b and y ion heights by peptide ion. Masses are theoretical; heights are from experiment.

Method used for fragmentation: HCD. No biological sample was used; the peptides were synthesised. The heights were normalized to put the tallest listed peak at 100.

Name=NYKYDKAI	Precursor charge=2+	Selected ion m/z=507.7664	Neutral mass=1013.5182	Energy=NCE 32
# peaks
    m/z=132.10, h=79, ann=y1
    m/z=203.14, h=79, ann=y2
    m/z=278.11, h=32, ann=b2
    m/z=331.23, h=36, ann=y3
    m/z=369.21, h=31, ann=y6 2+
    m/z=442.22, h=17, ann=b7 2+
    m/z=446.26, h=17, ann=y4
    m/z=569.27, h=26, ann=b4
    m/z=609.32, h=69, ann=y5
    m/z=684.30, h=36, ann=b5
    m/z=737.42, h=100, ann=y6
    m/z=883.43, h=18, ann=b7

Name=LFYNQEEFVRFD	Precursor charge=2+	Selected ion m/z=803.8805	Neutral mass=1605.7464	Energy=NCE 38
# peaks
    m/z=261.16, h=100, ann=b2
    m/z=281.11, h=18, ann=y2
    m/z=424.22, h=10, ann=b3
    m/z=437.21, h=92, ann=y3
    m/z=536.28, h=42, ann=y4
    m/z=538.27, h=6, ann=b4
    m/z=592.27, h=4, ann=y9 2+
    m/z=666.32, h=3, ann=b5
    m/z=683.35, h=79, ann=y5
    m/z=812.39, h=73, ann=y6
    m/z=941.44, h=74, ann=y7
    m/z=1069.49, h=38, ann=y8
    m/z=1183.54, h=62, ann=y9
    m/z=1346.60, h=55, ann=y10
    m/z=1493.67, h=7, ann=y11

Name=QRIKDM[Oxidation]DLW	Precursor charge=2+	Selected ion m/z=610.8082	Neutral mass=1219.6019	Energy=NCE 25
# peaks
    m/z=205.10, h=17, ann=y1
    m/z=285.17, h=8, ann=b2
    m/z=318.18, h=17, ann=y2
    m/z=394.71, h=8, ann=b6 2+
    m/z=398.25, h=4, ann=b3
    m/z=452.22, h=42, ann=b7 2+
    m/z=508.76, h=100, ann=b8 2+
    m/z=526.35, h=12, ann=b4
    m/z=641.37, h=12, ann=b5
    m/z=788.41, h=4, ann=b6
    m/z=903.44, h=17, ann=b7
    m/z=1016.52, h=12, ann=b8

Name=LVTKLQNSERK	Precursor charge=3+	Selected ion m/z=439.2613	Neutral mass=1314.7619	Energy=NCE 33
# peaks
    m/z=147.11, h=14, ann=y1
    m/z=213.16, h=12, ann=b2
    m/z=303.21, h=10, ann=y2
    m/z=432.26, h=6, ann=y3
    m/z=437.74, h=17, ann=y7 2+
    m/z=442.30, h=6, ann=b4
    m/z=501.79, h=41, ann=y8 2+
    m/z=519.29, h=16, ann=y4
    m/z=552.31, h=100, ann=y9 2+
    m/z=585.34, h=2, ann=b10 2+
    m/z=601.85, h=29, ann=y10 2+
    m/z=633.33, h=34, ann=y5
    m/z=761.39, h=64, ann=y6
    m/z=874.47, h=97, ann=y7
    m/z=1002.57, h=10, ann=y8

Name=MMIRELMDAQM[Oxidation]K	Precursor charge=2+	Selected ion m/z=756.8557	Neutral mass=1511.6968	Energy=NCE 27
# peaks
    m/z=147.11, h=20, ann=y1
    m/z=263.09, h=6, ann=b2
    m/z=294.15, h=41, ann=y2
    m/z=422.21, h=5, ann=y3
    m/z=493.24, h=54, ann=y4
    m/z=510.74, h=6, ann=b8 2+
    m/z=532.27, h=4, ann=b4
    m/z=546.26, h=3, ann=b9 2+
    m/z=608.27, h=6, ann=y5
    m/z=610.29, h=10, ann=b10 2+
    m/z=625.82, h=4, ann=y10 2+
    m/z=661.32, h=6, ann=b5
    m/z=683.80, h=11, ann=b11 2+
    m/z=691.34, h=3, ann=y11 2+
    m/z=739.31, h=11, ann=y6
    m/z=774.40, h=15, ann=b6
    m/z=852.40, h=5, ann=y7
    m/z=905.44, h=20, ann=b7
    m/z=981.44, h=3, ann=y8
    m/z=1020.47, h=100, ann=b8
    m/z=1091.50, h=33, ann=b9
    m/z=1219.56, h=50, ann=b10
    m/z=1366.60, h=11, ann=b11

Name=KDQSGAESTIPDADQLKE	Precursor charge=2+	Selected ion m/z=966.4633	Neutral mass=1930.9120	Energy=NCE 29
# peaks
    m/z=244.13, h=7, ann=b2
    m/z=276.16, h=47, ann=y2
    m/z=372.19, h=9, ann=b3
    m/z=389.24, h=13, ann=y3
    m/z=459.22, h=4, ann=b4
    m/z=516.24, h=3, ann=b5
    m/z=517.30, h=14, ann=y4
    m/z=587.28, h=11, ann=b6
    m/z=632.33, h=8, ann=y5
    m/z=703.36, h=22, ann=y6
    m/z=708.32, h=1, ann=b14 2+
    m/z=716.32, h=17, ann=b7
    m/z=772.35, h=4, ann=b15 2+
    m/z=803.35, h=8, ann=b8
    m/z=818.39, h=4, ann=y7
    m/z=828.89, h=5, ann=b16 2+
    m/z=844.90, h=1, ann=y16 2+
    m/z=892.94, h=2, ann=b17 2+
    m/z=904.40, h=15, ann=b9
    m/z=915.44, h=100, ann=y8
    m/z=1017.48, h=75, ann=b10
    m/z=1028.53, h=9, ann=y9
    m/z=1129.57, h=6, ann=y10
    m/z=1216.61, h=11, ann=y11
    m/z=1229.56, h=8, ann=b12
    m/z=1300.60, h=2, ann=b13
    m/z=1345.65, h=3, ann=y12
    m/z=1415.63, h=3, ann=b14

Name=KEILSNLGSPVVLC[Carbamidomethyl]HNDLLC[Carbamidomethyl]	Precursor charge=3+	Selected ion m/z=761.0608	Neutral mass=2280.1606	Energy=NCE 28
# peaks
    m/z=179.05, h=100, ann=y1
    m/z=258.14, h=2, ann=b2
    m/z=292.13, h=23, ann=y2
    m/z=371.23, h=3, ann=b3
    m/z=428.25, h=2, ann=b8 2+
    m/z=484.31, h=3, ann=b4
    m/z=569.83, h=2, ann=b11 2+
    m/z=571.34, h=1, ann=b5
    m/z=685.39, h=3, ann=b6
    m/z=771.35, h=1, ann=y6
    m/z=798.47, h=4, ann=b7
    m/z=824.45, h=1, ann=b15 2+
    m/z=855.49, h=3, ann=b8
    m/z=881.47, h=3, ann=b16 2+
    m/z=931.38, h=2, ann=y7
    m/z=938.98, h=18, ann=b17 2+
    m/z=942.53, h=9, ann=b9
    m/z=995.52, h=23, ann=b18 2+
    m/z=1052.07, h=13, ann=b19 2+
    m/z=1138.65, h=4, ann=b11
    m/z=1143.53, h=3, ann=y9
    m/z=1237.72, h=3, ann=b12
    m/z=1339.65, h=1, ann=y11
    m/z=1350.80, h=1, ann=b13

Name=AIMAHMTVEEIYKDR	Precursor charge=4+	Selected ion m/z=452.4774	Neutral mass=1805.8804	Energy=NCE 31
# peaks
    m/z=175.12, h=32, ann=y1
    m/z=185.13, h=19, ann=b2
    m/z=290.15, h=12, ann=y2
    m/z=291.16, h=19, ann=y4 2+
    m/z=347.70, h=11, ann=y5 2+
    m/z=412.22, h=10, ann=y6 2+
    m/z=418.24, h=36, ann=y3
    m/z=474.23, h=60, ann=y11 3+
    m/z=476.74, h=8, ann=y7 2+
    m/z=497.91, h=15, ann=y12 3+
    m/z=526.27, h=10, ann=y8 2+
    m/z=541.59, h=20, ann=y13 3+
    m/z=576.80, h=19, ann=y9 2+
    m/z=579.29, h=4, ann=y14 3+
    m/z=581.30, h=100, ann=y4
    m/z=642.32, h=35, ann=y10 2+
    m/z=694.39, h=32, ann=y5
    m/z=710.85, h=18, ann=y11 2+
    m/z=746.37, h=10, ann=y12 2+
    m/z=823.43, h=25, ann=y6
    m/z=952.47, h=29, ann=y7
    m/z=1051.54, h=9, ann=y8
    m/z=1152.59, h=10, ann=y9
    m/z=1283.63, h=5, ann=y10

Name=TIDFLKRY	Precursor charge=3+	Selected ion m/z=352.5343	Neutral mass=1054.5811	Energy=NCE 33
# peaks
    m/z=182.08, h=5, ann=y1
    m/z=215.14, h=3, ann=b2
    m/z=290.18, h=6, ann=y4 2+
    m/z=338.18, h=20, ann=y2
    m/z=363.72, h=29, ann=y5 2+
    m/z=421.23, h=32, ann=y6 2+
    m/z=466.28, h=82, ann=y3
    m/z=477.77, h=6, ann=y7 2+
    m/z=579.36, h=100, ann=y4
    m/z=726.43, h=33, ann=y5
    m/z=841.46, h=46, ann=y6

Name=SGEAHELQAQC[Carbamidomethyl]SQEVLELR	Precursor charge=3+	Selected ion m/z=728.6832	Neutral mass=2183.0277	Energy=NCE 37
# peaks
    m/z=145.06, h=6, ann=b2
    m/z=175.12, h=49, ann=y1
    m/z=274.10, h=5, ann=b3
    m/z=288.20, h=99, ann=y2
    m/z=306.12, h=3, ann=b6 2+
    m/z=345.14, h=11, ann=b4
    m/z=417.25, h=39, ann=y3
    m/z=426.70, h=17, ann=b8 2+
    m/z=462.21, h=15, ann=b9 2+
    m/z=482.20, h=35, ann=b5
    m/z=526.24, h=4, ann=b10 2+
    m/z=530.33, h=76, ann=y4
    m/z=606.26, h=4, ann=b11 2+
    m/z=611.24, h=100, ann=b6
    m/z=629.40, h=90, ann=y5
    m/z=724.33, h=96, ann=b7
    m/z=758.44, h=92, ann=y6
    m/z=852.38, h=86, ann=b8
    m/z=886.50, h=61, ann=y7
    m/z=923.42, h=62, ann=b9
    m/z=973.53, h=99, ann=y8
    m/z=1051.48, h=29, ann=b10
    m/z=1133.56, h=87, ann=y9
    m/z=1261.62, h=10, ann=y10

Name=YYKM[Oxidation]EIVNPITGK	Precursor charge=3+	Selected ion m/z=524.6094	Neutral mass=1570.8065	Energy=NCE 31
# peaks
    m/z=147.11, h=9, ann=y1
    m/z=204.13, h=11, ann=y2
    m/z=258.16, h=25, ann=y5 2+
    m/z=301.64, h=1, ann=b4 2+
    m/z=305.18, h=48, ann=y3
    m/z=315.18, h=5, ann=y6 2+
    m/z=327.13, h=7, ann=b2
    m/z=364.72, h=1, ann=y7 2+
    m/z=366.16, h=10, ann=b5 2+
    m/z=418.27, h=11, ann=y4
    m/z=422.70, h=11, ann=b6 2+
    m/z=455.23, h=5, ann=b3
    m/z=515.32, h=100, ann=y5
    m/z=529.25, h=4, ann=b8 2+
    m/z=602.26, h=4, ann=b4
    m/z=623.35, h=15, ann=y11 2+
    m/z=629.36, h=63, ann=y6
    m/z=704.88, h=7, ann=y12 2+
    m/z=728.43, h=33, ann=y7
    m/z=731.31, h=32, ann=b5
    m/z=841.51, h=2, ann=y8
    m/z=844.39, h=26, ann=b6
    m/z=943.46, h=8, ann=b7
    m/z=970.56, h=2, ann=y9
    m/z=1057.50, h=4, ann=b8
    m/z=1117.59, h=2, ann=y10

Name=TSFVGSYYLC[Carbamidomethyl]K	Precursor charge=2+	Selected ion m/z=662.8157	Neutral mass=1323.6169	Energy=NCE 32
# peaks
    m/z=147.11, h=6, ann=y1
    m/z=189.09, h=22, ann=b2
    m/z=307.14, h=50, ann=y2
    m/z=336.16, h=23, ann=b3
    m/z=420.23, h=26, ann=y3
    m/z=435.22, h=2, ann=b4
    m/z=583.29, h=19, ann=y4
    m/z=746.35, h=11, ann=y5
    m/z=833.39, h=13, ann=y6
    m/z=890.41, h=100, ann=y7
    m/z=989.48, h=35, ann=y8
    m/z=1136.54, h=14, ann=y9
    m/z=1223.58, h=3, ann=y10

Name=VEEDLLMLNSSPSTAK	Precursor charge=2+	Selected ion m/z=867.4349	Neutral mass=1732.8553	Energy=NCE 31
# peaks
    m/z=147.11, h=24, ann=y1
    m/z=218.15, h=13, ann=y2
    m/z=229.12, h=58, ann=b2
    m/z=319.20, h=8, ann=y3
    m/z=358.16, h=30, ann=b3
    m/z=406.23, h=6, ann=y4
    m/z=473.19, h=29, ann=b4
    m/z=503.28, h=85, ann=y5
    m/z=586.27, h=25, ann=b5
    m/z=590.31, h=28, ann=y6
    m/z=677.35, h=34, ann=y7
    m/z=699.36, h=26, ann=b6
    m/z=791.39, h=70, ann=y8
    m/z=830.40, h=7, ann=b7
    m/z=904.47, h=74, ann=y9
    m/z=1035.51, h=100, ann=y10
    m/z=1148.60, h=55, ann=y11
    m/z=1261.68, h=11, ann=y12
    m/z=1376.71, h=9, ann=y13
    m/z=1505.75, h=6, ann=y14